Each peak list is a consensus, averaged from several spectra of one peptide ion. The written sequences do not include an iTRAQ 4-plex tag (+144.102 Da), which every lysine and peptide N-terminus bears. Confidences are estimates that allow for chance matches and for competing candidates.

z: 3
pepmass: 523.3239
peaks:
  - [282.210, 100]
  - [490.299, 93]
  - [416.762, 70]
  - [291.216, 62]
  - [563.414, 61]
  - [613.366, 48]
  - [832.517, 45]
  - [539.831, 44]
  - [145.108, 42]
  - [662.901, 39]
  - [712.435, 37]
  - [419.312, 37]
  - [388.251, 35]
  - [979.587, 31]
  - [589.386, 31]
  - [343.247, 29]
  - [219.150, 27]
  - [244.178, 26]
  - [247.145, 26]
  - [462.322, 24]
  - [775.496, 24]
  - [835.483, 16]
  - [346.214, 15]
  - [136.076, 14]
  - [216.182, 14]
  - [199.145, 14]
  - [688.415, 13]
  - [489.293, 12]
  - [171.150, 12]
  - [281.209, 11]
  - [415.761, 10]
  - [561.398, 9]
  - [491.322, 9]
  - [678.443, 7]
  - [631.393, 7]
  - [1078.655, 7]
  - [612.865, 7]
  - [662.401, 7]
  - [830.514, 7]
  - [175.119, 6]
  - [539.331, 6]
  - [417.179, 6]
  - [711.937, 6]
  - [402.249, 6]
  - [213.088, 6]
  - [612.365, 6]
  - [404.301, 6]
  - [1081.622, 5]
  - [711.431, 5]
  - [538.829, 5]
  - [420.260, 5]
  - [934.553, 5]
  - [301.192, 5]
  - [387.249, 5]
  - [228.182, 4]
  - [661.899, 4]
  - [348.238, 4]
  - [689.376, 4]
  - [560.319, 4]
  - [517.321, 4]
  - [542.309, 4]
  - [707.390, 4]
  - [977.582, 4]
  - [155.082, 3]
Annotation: 291.216 y1, 563.414 y2, 282.210 y2^2, 678.443 y3, 775.496 y4, 388.251 y4^2, 832.517 y5, 416.762 y5^2, 979.587 y6, 1078.655 y7, 539.831 y7^2, 613.366 y8^2, 662.901 y9^2, 244.178 b1, 343.247 b2, 589.386 b4, 216.182 a1, 462.322 a3, 561.398 a4, 517.321 p-H2O^3, 155.082 int GP, 213.088 int PD, 219.150 int VF-CO, 247.145 int VF, 346.214 int VFV, 417.179 int FGPD, 542.309 int GPDK, 145.108 whole tag
Candidate sequences: {"VVFVFGPDKK": "firm"}
Mods: only the fixed ones
Molecular formula: C68[13C]9H122N15[15N]3O16
Matched intensity: 67%
Bond coverage: 9 of 9
Order not fixed by the main ion series: none

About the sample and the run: The sample originates from Plasmodium falciparum. Fragmentation method: HCD.